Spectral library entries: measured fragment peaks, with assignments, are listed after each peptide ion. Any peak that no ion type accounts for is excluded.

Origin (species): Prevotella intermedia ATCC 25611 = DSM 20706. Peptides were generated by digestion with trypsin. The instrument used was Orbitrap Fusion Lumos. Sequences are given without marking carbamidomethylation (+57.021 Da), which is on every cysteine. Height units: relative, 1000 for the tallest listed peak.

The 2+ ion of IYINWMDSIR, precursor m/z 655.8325
136.076 = 539 <imm. Y>
159.092 = 132 <imm. W>
175.119 = 155 <y1>
228.135 = 106 <internal IN>
249.160 = 1000 <a2>
277.155 = 579 <b2>
288.203 = 67 <y2>
375.235 = 194 <y3>
391.199 = 46 <internal YIN>
490.262 = 114 <y4>
621.303 = 364 <y5>
647.321 = 80 <precursor-NH3 2+>
807.383 = 318 <y6>
904.401 = 101 <y7-NH3>
921.425 = 871 <y7>
1034.509 = 847 <y8>
1197.570 = 217 <y9>
How sure: very strong

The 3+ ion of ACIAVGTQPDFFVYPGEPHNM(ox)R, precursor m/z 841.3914
120.081 = 98 <imm. F>
136.075 = 114 <imm. Y>
171.113 = 43 <internal AV>
185.128 = 64 <internal IA>
204.080 = 145 <a2>
213.087 = 114 <internal PD>
230.113 = 61 <internal TQ>
232.075 = 834 <b2>
284.124 = 75 <internal PGE>
287.134 = 67 <y4 2+>
345.159 = 611 <b3>
360.155 = 189 <internal PDF>
388.202 = 47 <a4>
416.196 = 407 <b4>
445.219 = 89 <y8-CH4SO 2+>
477.217 = 195 <y8 2+>
487.270 = 63 <a5>
507.224 = 171 <internal PDFF>
515.265 = 75 <b5>
558.749 = 58 <y9 2+>
606.306 = 328 <y5-CH4SO>
670.308 = 394 <y5>
769.356 = 104 <internal PDFFVY>
792.373 = 80 <y7-CH4SO>
829.392 = 63 <y14-CH4SO 2+>
856.378 = 85 <y7>
861.389 = 121 <y14 2+>
861.891 = 141 <y14 2+ isotope>
889.427 = 770 <y8-CH4SO>
916.913 = 45 <y15-NH3 2+>
953.425 = 1000 <y8>
1052.489 = 389 <y9-CH4SO>
1116.488 = 543 <y9>
1151.557 = 170 <y10-CH4SO>
1215.556 = 184 <y10>
1298.628 = 108 <y11-CH4SO>
1362.623 = 95 <y11>
1445.693 = 72 <y12-CH4SO>
1509.687 = 54 <y12>
1657.771 = 183 <y14-CH4SO>
1721.770 = 129 <y14>
1722.769 = 177 <y14 isotope>
How sure: very strong

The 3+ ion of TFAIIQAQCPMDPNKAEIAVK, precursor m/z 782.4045
120.081 = 70 <imm. F>
129.102 = 78 <y1-H2O>
130.086 = 36 <y1-NH3>
147.113 = 102 <y1>
157.134 = 85 <internal AI-CO>
185.129 = 81 <internal AI>
200.103 = 93 <internal QA>
221.129 = 873 <a2>
242.150 = 170 <internal IQ>
246.182 = 112 <y2>
249.124 = 742 <b2>
289.097 = 56 <internal QC>
298.213 = 35 <internal AII>
302.150 = 42 <b3-H2O>
313.188 = 70 <internal IQA>
317.219 = 141 <y3>
320.161 = 1000 <b3>
328.162 = 110 <internal QAQ>
332.198 = 34 <internal FAI>
344.128 = 73 <internal PMD>
355.235 = 35 <internal IIQ>
360.134 = 96 <internal AQC>
405.250 = 162 <a4>
426.272 = 48 <internal AIIQ>
430.303 = 87 <y4>
433.246 = 237 <b4>
441.246 = 41 <internal IQAQ>
485.291 = 62 <y9 2+>
488.193 = 43 <internal QAQC>
504.159 = 85 <internal CPMD>
540.279 = 35 <internal PNKAE>
559.346 = 36 <y5>
630.384 = 54 <y6>
653.363 = 73 <internal PNKAEI>
656.852 = 144 <y12 2+>
736.867 = 159 <y13 2+>
792.388 = 98 <y14-NH3 2+>
800.897 = 75 <y14 2+>
836.415 = 241 <y15 2+>
891.439 = 86 <y16-H2O 2+>
891.934 = 236 <y16-NH3 2+>
900.444 = 171 <y16 2+>
956.986 = 235 <y17 2+>
969.574 = 570 <y9>
1013.527 = 68 <y18 2+>
1049.047 = 90 <y19 2+>
1084.602 = 77 <y10>
1215.641 = 39 <y11>
1312.694 = 490 <y12>
1472.724 = 135 <y13>
1671.818 = 47 <y15>
How sure: very strong

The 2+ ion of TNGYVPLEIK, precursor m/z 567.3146
86.096 = 168 <imm. L/I>
129.102 = 50 <y1-H2O>
130.086 = 30 <y1-NH3>
136.076 = 285 <imm. Y>
147.113 = 70 <y1>
172.072 = 54 <internal NG>
183.149 = 30 <internal PL-CO>
188.103 = 52 <a2>
199.072 = 67 <b2-NH3>
211.144 = 65 <internal PL>
216.098 = 220 <b2>
221.092 = 33 <internal GY>
243.134 = 27 <internal LE>
255.109 = 49 <b3-H2O>
260.197 = 105 <y2>
273.120 = 142 <b3>
300.192 = 27 <y5 2+>
320.161 = 32 <internal GYV>
335.136 = 47 <internal NGY>
340.187 = 285 <internal PLE>
371.229 = 60 <y3-H2O>
389.240 = 57 <y3>
408.188 = 57 <a4>
419.157 = 91 <b4-NH3>
436.184 = 41 <b4>
439.256 = 52 <internal VPLE>
453.272 = 129 <internal PLEI>
581.367 = 31 <y5-H2O>
599.377 = 1000 <y5>
698.446 = 310 <y6>
861.508 = 86 <y7>
918.530 = 341 <y8>
How sure: very strong